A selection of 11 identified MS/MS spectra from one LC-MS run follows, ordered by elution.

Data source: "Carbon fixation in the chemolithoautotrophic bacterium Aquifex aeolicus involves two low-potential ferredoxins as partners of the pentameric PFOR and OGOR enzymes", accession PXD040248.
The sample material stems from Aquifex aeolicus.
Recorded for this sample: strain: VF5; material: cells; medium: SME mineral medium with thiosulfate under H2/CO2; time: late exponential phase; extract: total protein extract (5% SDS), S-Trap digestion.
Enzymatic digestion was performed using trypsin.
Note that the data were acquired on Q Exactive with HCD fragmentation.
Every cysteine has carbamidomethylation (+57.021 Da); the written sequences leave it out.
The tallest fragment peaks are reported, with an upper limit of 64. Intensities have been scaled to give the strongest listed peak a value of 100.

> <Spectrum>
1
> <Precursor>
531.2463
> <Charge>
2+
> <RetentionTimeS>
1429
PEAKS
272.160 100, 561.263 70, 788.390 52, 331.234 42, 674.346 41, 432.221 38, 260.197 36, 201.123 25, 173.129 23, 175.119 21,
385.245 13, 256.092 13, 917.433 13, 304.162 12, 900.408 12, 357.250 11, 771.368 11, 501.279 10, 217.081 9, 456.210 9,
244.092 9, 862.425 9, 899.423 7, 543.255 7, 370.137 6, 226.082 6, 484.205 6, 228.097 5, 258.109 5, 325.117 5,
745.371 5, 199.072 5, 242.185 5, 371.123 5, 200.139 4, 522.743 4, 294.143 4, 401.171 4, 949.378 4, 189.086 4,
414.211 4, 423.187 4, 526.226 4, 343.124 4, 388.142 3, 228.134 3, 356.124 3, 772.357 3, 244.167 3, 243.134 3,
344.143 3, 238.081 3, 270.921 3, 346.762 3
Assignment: GSENLEQER, high, 99%
Molecular formula: C41H68N14O19; Theoretical neutral mass: 1060.4785 Da; Error: -0.4 ppm; Backbone bonds with an ion: 7 of 8; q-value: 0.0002; Protein match: Valine--tRNA ligase (valS, O67411); Residues: 714-722; Organism: Aquifex aeolicus; Peptide ends: one end was not made by the enzyme; Order taken from the database: G1-S2
Fragment assignments: 175.119 [y1], 189.086 [internal-SE-28], 199.072 [internal-SE-18], 200.139 [internal-NL-28], 217.081 [internal-SE], 226.082 [internal-EN-18], 228.134 [internal-NL], 243.134 [internal-LE], 244.092 [internal-EN], 256.092 [b3-18], 258.109 [internal-EQ], 304.162 [y2], 370.137 [b4-18], 371.123 [b4-17], 414.211 [y3-18], 432.221 [y3], 484.205 [b5-17], 543.255 [y4-18], 561.263 [y4], 674.346 [y5], 771.368 [y6-17], 788.390 [y6], 899.423 [y7-18], 900.408 [y7-17], 917.433 [y7]

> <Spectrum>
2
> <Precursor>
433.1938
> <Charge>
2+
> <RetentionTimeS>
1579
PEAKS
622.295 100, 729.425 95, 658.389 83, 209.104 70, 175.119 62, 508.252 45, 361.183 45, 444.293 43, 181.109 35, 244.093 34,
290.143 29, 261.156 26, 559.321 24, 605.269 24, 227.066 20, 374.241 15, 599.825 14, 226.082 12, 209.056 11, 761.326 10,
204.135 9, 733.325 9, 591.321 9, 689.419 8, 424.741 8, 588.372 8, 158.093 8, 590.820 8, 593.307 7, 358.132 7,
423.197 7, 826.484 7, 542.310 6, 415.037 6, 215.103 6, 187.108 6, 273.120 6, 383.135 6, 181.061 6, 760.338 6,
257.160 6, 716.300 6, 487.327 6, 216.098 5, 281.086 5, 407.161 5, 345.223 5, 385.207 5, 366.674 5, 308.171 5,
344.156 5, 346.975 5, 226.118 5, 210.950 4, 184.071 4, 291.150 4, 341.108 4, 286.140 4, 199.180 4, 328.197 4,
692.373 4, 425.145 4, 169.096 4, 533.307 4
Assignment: DQNFADR, high, 99%
Molecular formula: C35H52N12O14; Theoretical neutral mass: 864.3726 Da; Error: +0.5 ppm; Backbone bonds with an ion: 5 of 6; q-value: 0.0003; Protein match: Superoxide dismutase [Fe] (sodB, O67470); Residues: 49-55; Organism: Aquifex aeolicus; Peptide ends: one end was not made by the enzyme; Order taken from the database: D1-Q2
Fragment assignments: 158.093 [y1-17], 175.119 [y1], 216.098 [a2], 226.082 [b2-18], 227.066 [b2-17], 244.093 [b2], 273.120 [y2-17], 290.143 [y2], 341.108 [b3-17], 344.156 [y3-17], 358.132 [b3], 361.183 [y3], 366.674 [y6-18(2+)], 508.252 [y4], 605.269 [y5-17], 622.295 [y5], 733.325 [y6-17]

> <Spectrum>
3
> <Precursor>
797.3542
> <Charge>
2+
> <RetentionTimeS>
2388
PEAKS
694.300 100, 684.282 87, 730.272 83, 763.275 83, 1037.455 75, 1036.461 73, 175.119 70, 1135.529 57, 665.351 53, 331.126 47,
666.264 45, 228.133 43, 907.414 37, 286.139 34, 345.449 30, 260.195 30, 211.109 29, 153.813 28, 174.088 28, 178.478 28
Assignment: SNEQVENVSSSEER, fairly high, 90%
Molecular formula: C61H100N20O30; Theoretical neutral mass: 1592.6914 Da; Error: +1.5 ppm; Backbone bonds with an ion: 6 of 13; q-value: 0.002; Protein match: Peptide maturation (pmbA, O67719); Residues: 33-46; Organism: Aquifex aeolicus; Peptide ends: one end was not made by the enzyme; Order taken from the database: S1-E3, N7-V8, S9-E13
Fragment assignments: 174.088 [a2], 175.119 [y1], 331.126 [b3], 694.300 [y6], 907.414 [y8], 1036.461 [y9], 1037.455 [y9 M+1], 1135.529 [y10]

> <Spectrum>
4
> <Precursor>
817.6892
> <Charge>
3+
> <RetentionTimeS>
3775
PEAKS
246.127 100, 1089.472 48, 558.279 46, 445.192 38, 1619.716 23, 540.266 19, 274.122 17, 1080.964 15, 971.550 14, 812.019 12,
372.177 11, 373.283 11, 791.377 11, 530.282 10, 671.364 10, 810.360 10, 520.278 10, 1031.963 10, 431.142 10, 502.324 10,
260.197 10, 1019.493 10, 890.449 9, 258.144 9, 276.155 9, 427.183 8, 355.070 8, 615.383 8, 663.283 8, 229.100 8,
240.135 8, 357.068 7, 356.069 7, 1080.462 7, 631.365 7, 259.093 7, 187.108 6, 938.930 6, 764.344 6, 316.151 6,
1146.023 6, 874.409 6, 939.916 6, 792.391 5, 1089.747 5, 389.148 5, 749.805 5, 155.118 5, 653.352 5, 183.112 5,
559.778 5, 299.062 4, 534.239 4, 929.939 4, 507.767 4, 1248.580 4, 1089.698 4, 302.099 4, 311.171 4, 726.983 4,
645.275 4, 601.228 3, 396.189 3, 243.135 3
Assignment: CLN[Deamidated]GEEKPCDEVEVKEEEEK, high, 99%
Molecular formula: C99H159N25O43S2; Theoretical neutral mass: 2450.0465 Da; Error: -0.3 ppm; Backbone bonds with an ion: 13 of 19; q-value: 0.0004; Protein match: DNA-directed RNA polymerase subunit beta (rpoB, O67762); Residues: 1449-1468; Organism: Aquifex aeolicus; Order taken from the database: G4-E5, P8-E11, E19-K20
Fragment assignments: 246.127 [a2], 258.144 [y2-18], 259.093 [internal-EE], 274.122 [b2], 276.155 [y2], 302.099 [internal-N[Deamidated]GE], 389.148 [b3], 396.189 [y6(2+)], 431.142 [internal-N[Deamidated]GEE], 534.239 [y4], 559.778 [y9(2+)], 601.228 [internal-PCDEV], 645.275 [y5-18], 663.283 [y5], 764.344 [y19(3+)], 791.377 [y6], 810.360 [y13(2+)], 812.019 [p-17(3+)], 874.409 [y14(2+)], 890.449 [y7], 929.939 [y15-18(2+)], 938.930 [y15(2+)], 1019.493 [y8], 1031.963 [y17(2+)], 1080.462 [y18-18(2+)], 1080.964 [y18-17(2+)], 1089.472 [y18(2+)], 1146.023 [y19(2+)], 1619.716 [y13]

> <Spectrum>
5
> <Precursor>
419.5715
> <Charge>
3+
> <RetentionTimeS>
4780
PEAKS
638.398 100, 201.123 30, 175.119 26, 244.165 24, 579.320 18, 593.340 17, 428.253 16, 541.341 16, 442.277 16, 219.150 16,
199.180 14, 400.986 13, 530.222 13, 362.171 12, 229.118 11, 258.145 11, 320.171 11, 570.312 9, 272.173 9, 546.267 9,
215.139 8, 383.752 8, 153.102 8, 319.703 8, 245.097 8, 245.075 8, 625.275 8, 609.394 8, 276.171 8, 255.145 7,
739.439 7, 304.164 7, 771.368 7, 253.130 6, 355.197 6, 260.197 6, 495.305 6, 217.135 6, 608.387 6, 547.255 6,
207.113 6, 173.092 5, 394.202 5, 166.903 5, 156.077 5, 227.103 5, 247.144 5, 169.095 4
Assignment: VEDFKPVGLPR, high, 99%
Molecular formula: C58H93N15O16; Theoretical neutral mass: 1255.6925 Da; Error: +0.2 ppm; Backbone bonds with an ion: 8 of 10; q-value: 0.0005; Protein match: D-lactate dehydrogenase (dld1, O67645); Residues: 284-294; Organism: Aquifex aeolicus; Peptide ends: one end was not made by the enzyme; Order taken from the database: D3-F4, G8-L9
Fragment assignments: 175.119 [y1], 201.123 [a2], 229.118 [b2], 245.075 [internal-ED], 255.145 [y2-17], 272.173 [y2], 276.171 [internal-FK], 319.703 [y6(2+)], 383.752 [y7(2+)], 442.277 [y4], 541.341 [y5], 570.312 [y10-18(2+)], 579.320 [y10(2+)], 638.398 [y6]

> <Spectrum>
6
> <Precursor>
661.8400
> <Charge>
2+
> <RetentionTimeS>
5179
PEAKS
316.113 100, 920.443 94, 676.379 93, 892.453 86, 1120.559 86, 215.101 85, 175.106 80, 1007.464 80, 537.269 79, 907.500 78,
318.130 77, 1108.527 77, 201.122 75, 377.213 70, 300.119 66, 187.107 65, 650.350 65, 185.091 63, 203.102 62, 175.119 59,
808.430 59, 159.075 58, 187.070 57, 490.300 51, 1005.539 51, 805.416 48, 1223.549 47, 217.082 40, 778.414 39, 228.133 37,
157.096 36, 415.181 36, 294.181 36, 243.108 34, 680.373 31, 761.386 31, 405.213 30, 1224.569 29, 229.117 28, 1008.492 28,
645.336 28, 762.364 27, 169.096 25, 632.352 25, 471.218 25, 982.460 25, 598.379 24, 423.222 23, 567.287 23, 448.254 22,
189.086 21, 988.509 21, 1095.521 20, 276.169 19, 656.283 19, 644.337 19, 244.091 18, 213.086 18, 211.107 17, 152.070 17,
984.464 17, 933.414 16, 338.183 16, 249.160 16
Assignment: DAEVVQIQTYR via the M+1 peak, high, 99%
Molecular formula: C57H92N16O20; Theoretical neutral mass: 1320.6674 Da; Backbone bonds with an ion: 8 of 10; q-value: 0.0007; Protein match: Penicillin binding protein 2 (pbpA2, O66831); Residues: 53-63; Organism: Aquifex aeolicus; Order taken from the database: D1-A2, Q8-T9
Fragment assignments: 159.075 [a2], 175.119 [y1], 187.070 [b2], 316.113 [b3], 338.183 [y2], 415.181 [b4], 567.287 [y4], 680.373 [y5], 808.430 [y6], 907.500 [y7]

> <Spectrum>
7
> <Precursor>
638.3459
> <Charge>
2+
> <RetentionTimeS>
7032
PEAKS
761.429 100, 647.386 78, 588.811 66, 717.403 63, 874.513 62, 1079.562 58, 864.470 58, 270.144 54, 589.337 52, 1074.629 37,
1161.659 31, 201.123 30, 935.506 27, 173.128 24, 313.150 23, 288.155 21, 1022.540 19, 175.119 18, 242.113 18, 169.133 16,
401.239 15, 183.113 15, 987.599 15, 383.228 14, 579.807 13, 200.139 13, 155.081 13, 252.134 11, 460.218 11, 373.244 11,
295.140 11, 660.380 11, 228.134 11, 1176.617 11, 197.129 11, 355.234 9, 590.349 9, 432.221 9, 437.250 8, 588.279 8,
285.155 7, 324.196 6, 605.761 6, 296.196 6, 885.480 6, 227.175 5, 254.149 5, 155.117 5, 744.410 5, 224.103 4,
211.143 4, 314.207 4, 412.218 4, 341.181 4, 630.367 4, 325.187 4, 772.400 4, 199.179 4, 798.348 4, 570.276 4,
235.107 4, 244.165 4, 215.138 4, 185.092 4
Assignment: VPGSAFGAPGFLR, high, 99%
Molecular formula: C60H90N16O15; Theoretical neutral mass: 1274.6772 Da; Error: +0.1 ppm; Backbone bonds with an ion: 8 of 12; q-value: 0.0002; Protein match: Probable aspartate/prephenate aminotransferase (aspC, O67781); Residues: 358-370; Organism: Aquifex aeolicus; Peptide ends: one end was not made by the enzyme; Order taken from the database: A8-L12
Fragment assignments: 169.133 [a2], 175.119 [y1], 197.129 [b2], 224.103 [internal-PGS-18], 242.113 [internal-PGS], 254.149 [b3], 313.150 [internal-PGSA], 341.181 [b4], 412.218 [b5], 460.218 [internal-PGSAF], 579.807 [y12-18(2+)], 588.811 [y12(2+)], 660.380 [y6], 717.403 [y7], 864.470 [y8], 935.506 [y9], 1022.540 [y10], 1079.562 [y11], 1176.617 [y12]

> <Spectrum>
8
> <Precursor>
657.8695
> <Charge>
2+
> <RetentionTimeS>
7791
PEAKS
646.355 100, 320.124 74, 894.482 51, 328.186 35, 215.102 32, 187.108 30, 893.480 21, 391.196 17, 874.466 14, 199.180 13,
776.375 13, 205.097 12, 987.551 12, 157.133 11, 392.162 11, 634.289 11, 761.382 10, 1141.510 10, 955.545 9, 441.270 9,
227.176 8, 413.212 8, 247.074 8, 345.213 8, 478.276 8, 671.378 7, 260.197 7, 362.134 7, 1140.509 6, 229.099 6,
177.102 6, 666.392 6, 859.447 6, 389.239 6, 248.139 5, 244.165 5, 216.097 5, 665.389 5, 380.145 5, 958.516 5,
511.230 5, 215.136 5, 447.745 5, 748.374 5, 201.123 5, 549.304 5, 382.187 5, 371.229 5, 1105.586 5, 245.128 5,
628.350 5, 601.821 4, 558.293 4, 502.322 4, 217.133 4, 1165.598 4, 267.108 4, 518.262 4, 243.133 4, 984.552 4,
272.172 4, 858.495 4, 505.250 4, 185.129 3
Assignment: DVIIIDPPSFAK, high, 99%
Molecular formula: C62H99N13O18; Theoretical neutral mass: 1313.7231 Da; Error: +1.0 ppm; Backbone bonds with an ion: 6 of 11; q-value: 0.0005; Protein match: PUA domain-containing protein (aq_2071, O67850); Residues: 290-301; Organism: Aquifex aeolicus; Peptide ends: one end was not made by the enzyme; Order taken from the database: D1-V2, P8-K12
Fragment assignments: 187.108 [a2], 201.123 [y2-17], 215.102 [b2], 328.186 [b3], 441.270 [b4], 549.304 [y5], 628.350 [y6-18], 646.355 [y6], 761.382 [y7], 874.466 [y8], 987.551 [y9]

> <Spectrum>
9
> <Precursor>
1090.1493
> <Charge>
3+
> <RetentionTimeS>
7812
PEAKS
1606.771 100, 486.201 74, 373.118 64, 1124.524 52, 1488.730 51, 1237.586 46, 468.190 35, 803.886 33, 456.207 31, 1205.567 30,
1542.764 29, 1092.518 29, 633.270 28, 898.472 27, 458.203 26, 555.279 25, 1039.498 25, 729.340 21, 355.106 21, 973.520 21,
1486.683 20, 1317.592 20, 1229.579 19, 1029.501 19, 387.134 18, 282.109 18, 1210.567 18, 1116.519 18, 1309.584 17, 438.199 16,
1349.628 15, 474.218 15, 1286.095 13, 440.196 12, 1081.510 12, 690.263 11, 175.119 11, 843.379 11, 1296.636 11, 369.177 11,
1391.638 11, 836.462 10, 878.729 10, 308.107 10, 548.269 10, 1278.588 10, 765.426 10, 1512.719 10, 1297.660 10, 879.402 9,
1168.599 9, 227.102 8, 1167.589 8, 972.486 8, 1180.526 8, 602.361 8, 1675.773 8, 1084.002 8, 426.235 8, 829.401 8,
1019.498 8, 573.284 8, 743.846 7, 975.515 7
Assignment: Q[Deamidated]CTLFCPEPNTLMYTDEGHHAYVNTLR, fairly high, 85%
Molecular formula: C141H210N38O46S3; Theoretical neutral mass: 3267.4424 Da; Error: -5.0 ppm; Backbone bonds with an ion: 12 of 26; Protein match: Ferredoxin oxidoreductase 1 subunit ForD (forD1, O67251); Residues: 19-45; Organism: Aquifex aeolicus; Order taken from the database: Q1-F5, P7-E8, P9-M13, T15-D16, G18-H19, V23-L26
Fragment assignments: 175.119 [y1], 373.118 [b3-18], 387.134 [internal-CPE], 426.235 [internal-PNTL], 438.199 [internal-PEPN], 486.201 [b4-18], 602.361 [y5], 633.270 [b5-18], 765.426 [y6], 829.401 [y14-18(2+)], 836.462 [y7], 973.520 [y8], 1116.519 [y19(2+)], 1167.589 [y10], 1168.599 [y10 M+1], 1229.579 [y21(2+)], 1296.636 [y11], 1309.584 [y22(2+)], 1512.719 [y13], 1675.773 [y14]

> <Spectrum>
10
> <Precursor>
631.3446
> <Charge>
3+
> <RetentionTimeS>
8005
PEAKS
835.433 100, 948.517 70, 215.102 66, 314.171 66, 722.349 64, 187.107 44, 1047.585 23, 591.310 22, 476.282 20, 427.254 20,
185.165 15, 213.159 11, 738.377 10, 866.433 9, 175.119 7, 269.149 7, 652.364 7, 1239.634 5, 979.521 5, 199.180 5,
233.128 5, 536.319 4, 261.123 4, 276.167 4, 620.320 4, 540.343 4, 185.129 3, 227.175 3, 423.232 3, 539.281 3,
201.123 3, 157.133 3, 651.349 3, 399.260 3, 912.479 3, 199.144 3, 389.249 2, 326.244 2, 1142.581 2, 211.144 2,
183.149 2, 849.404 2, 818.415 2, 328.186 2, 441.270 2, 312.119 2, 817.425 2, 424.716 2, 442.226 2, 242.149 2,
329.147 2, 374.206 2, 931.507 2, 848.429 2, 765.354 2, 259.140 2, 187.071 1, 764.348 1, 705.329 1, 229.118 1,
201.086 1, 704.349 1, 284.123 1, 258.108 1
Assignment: IAAGEPLPYLQSDITFR via the M+1 peak, fairly high, 90%
Molecular formula: C87H135N21O26; Theoretical neutral mass: 1889.9887 Da; Backbone bonds with an ion: 13 of 16; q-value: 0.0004; Protein match: Biotin carboxylase (accC2, O67449); Residues: 315-331; Organism: Aquifex aeolicus; Order taken from the database: I1-A2, G4-E5, T15-F16
Fragment assignments: 157.133 [a2], 175.119 [y1], 185.129 [b2], 423.232 [y3], 424.716 [y7-18(2+)], 442.226 [b5], 536.319 [y4], 539.281 [b6], 620.320 [y10(2+)], 651.349 [y5], 652.364 [b7], 738.377 [y6], 818.415 [y14(2+)], 848.429 [y7-18], 849.404 [y7-17], 866.433 [y7], 912.479 [b9], 979.521 [y8], 1142.581 [y9], 1239.634 [y10]

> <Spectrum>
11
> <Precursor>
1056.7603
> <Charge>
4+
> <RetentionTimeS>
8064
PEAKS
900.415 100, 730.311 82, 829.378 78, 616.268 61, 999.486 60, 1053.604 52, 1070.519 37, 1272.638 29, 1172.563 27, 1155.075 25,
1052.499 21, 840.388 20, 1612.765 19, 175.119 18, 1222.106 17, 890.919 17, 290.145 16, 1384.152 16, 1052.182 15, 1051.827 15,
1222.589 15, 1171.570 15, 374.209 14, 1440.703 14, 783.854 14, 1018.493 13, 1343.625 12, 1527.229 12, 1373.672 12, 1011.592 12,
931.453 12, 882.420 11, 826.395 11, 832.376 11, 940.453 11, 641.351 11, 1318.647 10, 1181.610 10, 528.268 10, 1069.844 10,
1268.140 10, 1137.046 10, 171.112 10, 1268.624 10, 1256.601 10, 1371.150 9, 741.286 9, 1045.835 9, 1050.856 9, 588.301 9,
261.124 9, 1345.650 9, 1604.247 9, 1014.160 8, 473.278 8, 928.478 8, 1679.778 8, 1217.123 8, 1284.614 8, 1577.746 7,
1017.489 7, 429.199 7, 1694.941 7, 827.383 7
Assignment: YPIVDEN[Deamidated]GKDTGEFITVATTRPETMLGDTAVAVNPNDDR via the M+1 peak, fairly high, 90%
Molecular formula: C180H284N48O67S; Theoretical neutral mass: 4222.0012 Da; Backbone bonds with an ion: 25 of 38; Protein match: Valine--tRNA ligase (valS, O67411); Residues: 202-240; Organism: Aquifex aeolicus; Order taken from the database: Y1-P2, E6-N7, G8-K9, D10-F14, T19-R21, P22-E23, G27-D28, P35-D37
Fragment assignments: 171.112 [internal-VA], 175.119 [y1], 261.124 [b2], 290.145 [y2], 374.209 [b3], 473.278 [b4], 588.301 [b5], 616.268 [y5], 730.311 [y6], 783.854 [b14(2+)], 829.378 [y7], 832.376 [b7], 840.388 [b15(2+)], 882.420 [y8-18], 890.919 [b16(2+)], 900.415 [y8], 931.453 [b17-18(2+)], 940.453 [b17(2+)], 999.486 [y9], 1017.489 [b9], 1018.493 [b9 M+1], 1051.827 [b29(3+)], 1052.499 [y10-18], 1070.519 [y10], 1137.046 [y21(2+)], 1155.075 [b21(2+)], 1171.570 [y11], 1172.563 [y22(2+)], 1222.106 [y23(2+)], 1268.140 [b23(2+)], 1272.638 [y24(2+)], 1318.647 [b24(2+)], 1343.625 [y13], 1384.152 [b25(2+)], 1440.703 [b26(2+)], 1604.247 [b30-17(2+)], 1612.765 [b30(2+)], 1679.778 [b15]